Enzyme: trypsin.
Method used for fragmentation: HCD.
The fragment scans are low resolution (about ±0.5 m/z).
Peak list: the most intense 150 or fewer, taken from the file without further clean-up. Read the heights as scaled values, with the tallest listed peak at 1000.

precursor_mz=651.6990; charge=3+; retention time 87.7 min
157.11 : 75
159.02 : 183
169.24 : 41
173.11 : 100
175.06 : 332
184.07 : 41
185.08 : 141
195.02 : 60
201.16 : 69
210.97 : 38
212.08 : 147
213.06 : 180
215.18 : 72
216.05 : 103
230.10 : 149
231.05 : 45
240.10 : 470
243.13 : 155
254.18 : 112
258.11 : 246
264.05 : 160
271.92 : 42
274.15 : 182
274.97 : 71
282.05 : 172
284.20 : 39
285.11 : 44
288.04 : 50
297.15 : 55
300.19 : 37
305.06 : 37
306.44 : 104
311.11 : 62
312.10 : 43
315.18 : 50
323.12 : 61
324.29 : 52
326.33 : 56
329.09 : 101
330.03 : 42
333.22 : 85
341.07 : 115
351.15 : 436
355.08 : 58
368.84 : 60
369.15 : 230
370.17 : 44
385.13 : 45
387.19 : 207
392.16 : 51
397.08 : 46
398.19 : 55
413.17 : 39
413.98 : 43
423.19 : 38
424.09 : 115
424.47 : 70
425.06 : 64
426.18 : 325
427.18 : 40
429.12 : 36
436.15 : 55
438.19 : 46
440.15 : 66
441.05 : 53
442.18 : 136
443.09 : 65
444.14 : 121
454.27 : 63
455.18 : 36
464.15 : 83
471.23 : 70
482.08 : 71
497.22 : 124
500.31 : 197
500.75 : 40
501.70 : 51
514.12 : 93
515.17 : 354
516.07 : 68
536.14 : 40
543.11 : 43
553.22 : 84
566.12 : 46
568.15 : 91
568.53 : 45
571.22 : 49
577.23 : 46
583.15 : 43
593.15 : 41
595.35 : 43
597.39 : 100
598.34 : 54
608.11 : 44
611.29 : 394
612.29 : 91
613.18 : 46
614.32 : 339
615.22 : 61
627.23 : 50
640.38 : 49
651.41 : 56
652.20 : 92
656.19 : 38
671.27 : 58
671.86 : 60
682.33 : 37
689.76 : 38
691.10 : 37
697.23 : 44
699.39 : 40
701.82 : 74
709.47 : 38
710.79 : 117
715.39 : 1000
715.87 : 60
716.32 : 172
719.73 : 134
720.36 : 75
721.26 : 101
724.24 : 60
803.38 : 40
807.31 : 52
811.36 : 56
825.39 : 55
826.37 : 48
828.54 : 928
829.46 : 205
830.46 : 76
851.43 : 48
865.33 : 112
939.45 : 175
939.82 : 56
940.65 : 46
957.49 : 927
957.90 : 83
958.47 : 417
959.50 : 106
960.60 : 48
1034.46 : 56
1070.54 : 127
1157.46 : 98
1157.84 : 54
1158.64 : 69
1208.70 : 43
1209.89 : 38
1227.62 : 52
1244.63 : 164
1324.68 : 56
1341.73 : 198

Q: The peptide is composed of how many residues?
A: Peptide length = 17 residues.

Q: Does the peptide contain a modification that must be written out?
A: Yes, specifically carbamidomethylation on the N-terminus.

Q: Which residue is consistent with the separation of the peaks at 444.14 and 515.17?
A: Observed 71.03, residue mass 71.04, matched to alanine (A).

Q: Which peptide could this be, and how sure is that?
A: (+57.02)-VTWAPPSSIELTNLLVR (prob. 0.85); else something else (prob. 0.15)

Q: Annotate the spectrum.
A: 159.02 imm. W, 175.06 y1, 230.10 a2, 240.10 b2-H2O, 258.11 b2, 274.15 y2, 369.15 y3-H2O, 387.19 y3, 426.18 b3-H2O, 427.18 b3-H2O iso1, 442.18 b8(2+), 444.14 b3, 497.22 b4-H2O, 500.31 y4, 515.17 b4, 516.07 b4 iso1, 597.39 y5-NH3, 614.32 y5, 615.22 y5 iso1, 715.39 y6, 719.73 y13(2+), 828.54 y7, 829.46 y7 iso1, 865.33 b8-H2O, 957.49 y8, 1070.54 y9, 1244.63 y11, 1341.73 y12

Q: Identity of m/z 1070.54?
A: The signal at m/z 1070.54 corresponds to y9, namely the last 9 residues (IELTNLLVR), charge 1+.

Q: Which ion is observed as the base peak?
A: m/z: 715.39 | Ion: y6 | Description: the last 6 residues (TNLLVR), charge 1+

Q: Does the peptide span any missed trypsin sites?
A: It has none.